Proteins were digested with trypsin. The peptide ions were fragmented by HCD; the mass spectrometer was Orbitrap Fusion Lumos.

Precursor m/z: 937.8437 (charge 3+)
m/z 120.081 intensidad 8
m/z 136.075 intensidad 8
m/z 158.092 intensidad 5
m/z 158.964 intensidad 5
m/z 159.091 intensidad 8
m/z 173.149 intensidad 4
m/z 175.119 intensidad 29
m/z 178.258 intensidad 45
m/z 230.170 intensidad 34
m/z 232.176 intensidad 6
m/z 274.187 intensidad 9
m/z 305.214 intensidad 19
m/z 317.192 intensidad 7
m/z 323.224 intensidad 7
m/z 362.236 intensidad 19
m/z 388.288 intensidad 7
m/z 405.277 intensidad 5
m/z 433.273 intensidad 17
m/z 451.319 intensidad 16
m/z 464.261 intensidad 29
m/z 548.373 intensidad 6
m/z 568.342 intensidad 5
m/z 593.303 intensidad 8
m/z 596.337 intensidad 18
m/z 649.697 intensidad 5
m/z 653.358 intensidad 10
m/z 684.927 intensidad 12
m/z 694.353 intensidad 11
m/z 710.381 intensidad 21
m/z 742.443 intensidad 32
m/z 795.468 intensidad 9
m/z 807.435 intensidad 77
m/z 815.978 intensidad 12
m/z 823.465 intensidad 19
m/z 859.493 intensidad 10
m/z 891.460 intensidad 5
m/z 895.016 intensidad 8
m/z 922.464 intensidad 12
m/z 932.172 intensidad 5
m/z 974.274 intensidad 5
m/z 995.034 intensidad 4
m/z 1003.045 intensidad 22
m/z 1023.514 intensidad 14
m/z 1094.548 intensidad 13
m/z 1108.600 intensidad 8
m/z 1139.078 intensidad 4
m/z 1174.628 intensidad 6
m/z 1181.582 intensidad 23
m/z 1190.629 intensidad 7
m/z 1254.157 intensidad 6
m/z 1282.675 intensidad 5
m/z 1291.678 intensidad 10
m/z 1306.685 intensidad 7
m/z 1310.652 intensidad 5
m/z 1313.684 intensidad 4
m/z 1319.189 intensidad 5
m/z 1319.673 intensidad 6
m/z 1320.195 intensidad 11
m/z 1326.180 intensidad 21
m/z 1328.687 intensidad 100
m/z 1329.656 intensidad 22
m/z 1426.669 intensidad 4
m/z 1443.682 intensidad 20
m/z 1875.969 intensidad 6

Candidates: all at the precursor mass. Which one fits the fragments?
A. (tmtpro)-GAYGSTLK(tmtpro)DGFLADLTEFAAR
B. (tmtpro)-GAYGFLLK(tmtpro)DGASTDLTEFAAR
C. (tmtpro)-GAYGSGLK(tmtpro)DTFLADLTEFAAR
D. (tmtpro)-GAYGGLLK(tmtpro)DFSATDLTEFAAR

The answer is (tmtpro)-GAYGGLLK(tmtpro)DFSATDLTEFAAR, option D. The matched b and y ions number 16 for A, 19 for B, 15 for C and 27 for D.

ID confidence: 0.99
Interpreted peaks:
m/z 120.081: imm(F)
m/z 136.075: imm(Y)
m/z 158.092: y1-NH3+
m/z 175.119: y1+
m/z 305.214: intact tag
m/z 317.192: y3+
m/z 362.236: b1+
m/z 405.277: a2+
m/z 433.273: b2+
m/z 464.261: y4+
m/z 568.342: a3+
m/z 593.303: y5+
m/z 596.337: b3+
m/z 653.358: b4+
m/z 684.927: b8++
m/z 694.353: y6+
m/z 710.381: b5+
m/z 742.443: b9++
m/z 795.468: a6+
m/z 807.435: y7+
m/z 815.978: b10++
m/z 823.465: b6+
m/z 859.493: b11++
m/z 895.016: b12++
m/z 922.464: y8+
m/z 932.172: prec-NH3+++
m/z 995.034: y15++
m/z 1003.045: b14++
m/z 1023.514: y9+
m/z 1094.548: y10+
m/z 1108.600: y18++
m/z 1174.628: b17++
m/z 1181.582: y11+
m/z 1310.652: y12-H2O+
m/z 1443.682: y13+
m/z 1875.969: y14+